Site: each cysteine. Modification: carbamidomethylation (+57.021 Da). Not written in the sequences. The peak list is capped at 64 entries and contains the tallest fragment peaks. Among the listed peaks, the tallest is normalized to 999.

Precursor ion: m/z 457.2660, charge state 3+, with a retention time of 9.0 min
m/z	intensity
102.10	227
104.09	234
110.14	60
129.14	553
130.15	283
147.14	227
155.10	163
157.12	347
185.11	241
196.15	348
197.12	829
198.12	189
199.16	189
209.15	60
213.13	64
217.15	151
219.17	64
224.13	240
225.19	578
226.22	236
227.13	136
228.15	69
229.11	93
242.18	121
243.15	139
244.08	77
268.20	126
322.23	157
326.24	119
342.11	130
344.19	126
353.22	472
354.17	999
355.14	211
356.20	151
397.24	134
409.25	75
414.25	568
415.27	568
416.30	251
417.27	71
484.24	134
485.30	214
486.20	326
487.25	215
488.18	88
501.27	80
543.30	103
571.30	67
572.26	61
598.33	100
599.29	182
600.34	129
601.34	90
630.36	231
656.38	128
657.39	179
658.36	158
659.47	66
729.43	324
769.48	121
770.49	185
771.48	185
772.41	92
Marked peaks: y4 at 415.27, y5 +Q at 543.30, b6 at 657.39, b7 +I at 770.49, b8++ +G at 414.25, y4-H2O at 397.24, b2-H2O at 268.20, a1 at 102.10
Top hit: ERNSGLIGQLLVA, probability 55%; or DLLEKLLSVDPK, probability 10%

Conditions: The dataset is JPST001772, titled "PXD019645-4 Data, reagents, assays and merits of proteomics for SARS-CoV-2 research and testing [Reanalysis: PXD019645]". The digest was prepared with trypsin. Tandem mass spectra were obtained on Orbitrap Fusion Lumos. Fragment m/z values are accurate only to about 0.5.